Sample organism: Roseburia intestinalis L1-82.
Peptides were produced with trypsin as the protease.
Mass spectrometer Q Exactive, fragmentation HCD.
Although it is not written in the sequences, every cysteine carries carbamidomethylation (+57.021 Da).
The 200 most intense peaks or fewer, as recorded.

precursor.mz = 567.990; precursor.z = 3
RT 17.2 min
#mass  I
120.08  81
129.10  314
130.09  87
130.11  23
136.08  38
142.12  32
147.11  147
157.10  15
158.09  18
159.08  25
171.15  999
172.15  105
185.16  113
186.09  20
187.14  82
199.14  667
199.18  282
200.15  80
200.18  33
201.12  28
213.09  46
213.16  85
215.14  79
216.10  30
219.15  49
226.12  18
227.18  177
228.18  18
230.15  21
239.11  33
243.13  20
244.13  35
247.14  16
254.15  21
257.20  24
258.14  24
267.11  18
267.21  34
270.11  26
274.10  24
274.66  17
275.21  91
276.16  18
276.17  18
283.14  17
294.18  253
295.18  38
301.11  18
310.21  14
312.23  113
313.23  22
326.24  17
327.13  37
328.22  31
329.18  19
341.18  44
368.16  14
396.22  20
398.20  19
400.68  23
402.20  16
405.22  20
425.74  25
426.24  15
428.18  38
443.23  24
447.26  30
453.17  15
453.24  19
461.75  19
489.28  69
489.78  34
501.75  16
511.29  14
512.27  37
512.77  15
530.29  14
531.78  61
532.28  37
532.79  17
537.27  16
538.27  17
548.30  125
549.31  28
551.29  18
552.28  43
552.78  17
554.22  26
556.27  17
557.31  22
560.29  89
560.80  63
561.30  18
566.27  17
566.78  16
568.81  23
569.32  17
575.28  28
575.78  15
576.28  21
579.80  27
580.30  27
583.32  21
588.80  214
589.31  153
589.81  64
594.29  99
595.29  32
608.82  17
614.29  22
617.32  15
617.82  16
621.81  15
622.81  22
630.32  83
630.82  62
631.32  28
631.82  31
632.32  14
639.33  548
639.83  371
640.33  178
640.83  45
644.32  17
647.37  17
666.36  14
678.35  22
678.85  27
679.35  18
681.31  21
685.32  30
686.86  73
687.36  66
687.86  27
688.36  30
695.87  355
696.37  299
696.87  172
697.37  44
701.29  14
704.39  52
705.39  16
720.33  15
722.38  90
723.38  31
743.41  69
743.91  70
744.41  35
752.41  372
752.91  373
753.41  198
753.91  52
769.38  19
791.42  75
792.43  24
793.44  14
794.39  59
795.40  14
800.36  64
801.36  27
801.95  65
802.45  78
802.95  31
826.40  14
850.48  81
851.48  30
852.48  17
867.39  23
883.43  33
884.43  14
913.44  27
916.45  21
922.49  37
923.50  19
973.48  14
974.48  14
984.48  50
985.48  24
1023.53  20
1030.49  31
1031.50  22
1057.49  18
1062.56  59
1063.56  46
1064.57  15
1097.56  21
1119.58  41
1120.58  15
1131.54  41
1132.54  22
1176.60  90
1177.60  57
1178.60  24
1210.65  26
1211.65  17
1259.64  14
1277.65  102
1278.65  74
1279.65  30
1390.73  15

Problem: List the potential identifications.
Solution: {"VVILTGGPDKKGNEFK": 0.99}

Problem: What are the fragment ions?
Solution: {"120.08": "imm. F", "129.10": "y_1-H2O", "130.09": "y_1-NH3", "130.11": "y_1-H2O M+1", "147.11": "y_1", "159.08": "internal TG", "171.15": "a_2", "172.15": "a_2 M+1", "185.16": "internal VI-CO", "187.14": "internal LT-CO", "199.14": "b_2", "199.18": "internal IL-CO", "200.15": "b_2 M+1", "200.18": "internal IL-CO M+1", "213.09": "internal PD", "213.16": "internal VI", "215.14": "internal LT", "216.10": "internal TGG", "227.18": "internal IL", "228.18": "internal IL M+1", "244.13": "internal DK", "257.20": "internal KK", "270.11": "internal GPD", "276.17": "y_2-H2O", "294.18": "y_2", "295.18": "y_2 M+1", "301.11": "internal GNE", "310.21": "internal ILT-H2O", "312.23": "b_3", "313.23": "b_3 M+1", "326.24": "internal VIL", "327.13": "internal GGPD", "328.22": "internal ILT", "329.18": "internal LTGG", "341.18": "internal PDK", "398.20": "internal GPDK", "405.22": "y_3-H2O", "425.74": "y_7(2+)", "426.24": "y_7(2+) M+1", "531.78": "y_9(2+)", "532.28": "y_9(2+) M+1", "532.79": "y_9(2+) M+2", "537.27": "y_4", "551.29": "y_10-H2O(2+)", "560.29": "y_10(2+)", "560.80": "y_10(2+) M+1", "561.30": "y_10(2+) M+2", "579.80": "y_11-H2O(2+)", "580.30": "y_11-H2O(2+) M+1", "588.80": "y_11(2+)", "589.31": "y_11(2+) M+1", "589.81": "y_11(2+) M+2", "594.29": "y_5", "595.29": "y_5 M+1", "630.32": "y_12-H2O(2+)", "630.82": "y_12-H2O(2+) M+1", "631.32": "y_12-H2O(2+) M+2", "631.82": "y_12-H2O(2+) M+3", "639.33": "y_12(2+)", "639.83": "y_12(2+) M+1", "640.33": "y_12(2+) M+2", "640.83": "y_12(2+) M+3", "686.86": "y_13-H2O(2+)", "687.36": "y_13-H2O(2+) M+1", "687.86": "y_13-H2O(2+) M+2", "688.36": "y_13-H2O(2+) M+3", "695.87": "y_13(2+)", "696.37": "y_13(2+) M+1", "696.87": "y_13(2+) M+2", "697.37": "y_13(2+) M+3", "722.38": "y_6", "723.38": "y_6 M+1", "743.41": "y_14-H2O(2+)", "743.91": "y_14-H2O(2+) M+1", "744.41": "y_14-H2O(2+) M+2", "752.41": "y_14(2+)", "752.91": "y_14(2+) M+1", "753.41": "y_14(2+) M+2", "753.91": "y_14(2+) M+3", "801.95": "y_15(2+)", "802.45": "y_15(2+) M+1", "802.95": "y_15(2+) M+2", "850.48": "y_7", "851.48": "precursor(2+)", "1062.56": "y_9", "1063.56": "y_9 M+1", "1064.57": "y_9 M+2", "1119.58": "y_10", "1120.58": "y_10 M+1", "1176.60": "y_11", "1177.60": "y_11 M+1", "1178.60": "y_11 M+2", "1259.64": "y_12-H2O", "1277.65": "y_12", "1278.65": "y_12 M+1", "1279.65": "y_12 M+2", "1390.73": "y_13"}

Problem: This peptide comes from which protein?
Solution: short-chain-enoyl-CoA hydratase (crt, C7G753), residues 52 to 67.

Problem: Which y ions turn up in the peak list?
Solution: y1, y2, y4, y5, y6, y7, y9, y10, y11, y12, y13, y14 and y15.